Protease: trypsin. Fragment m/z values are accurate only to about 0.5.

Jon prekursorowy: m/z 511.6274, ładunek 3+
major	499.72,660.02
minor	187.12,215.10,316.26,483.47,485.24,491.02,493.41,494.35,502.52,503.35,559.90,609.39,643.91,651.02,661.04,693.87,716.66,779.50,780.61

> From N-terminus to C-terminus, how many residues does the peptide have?
The peptide has 13 residues.

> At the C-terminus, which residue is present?
K (lysine).

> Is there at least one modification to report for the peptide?
None to report.

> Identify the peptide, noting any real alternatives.
TITVLVETYKTHK
Probability: 0.99
Alternative assignments: -

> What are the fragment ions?
a(2) (187.12) | b(2) (215.10) | y(9)(2+) (559.90) | y(11)-18(2+) (651.02) | y(11)(2+) (660.02)

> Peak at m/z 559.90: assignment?
At m/z 559.90 the ion is y(9)(2+), which denotes the last 9 residues (LVETYKTHK), charge 2+.

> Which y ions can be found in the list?
y9 and y11.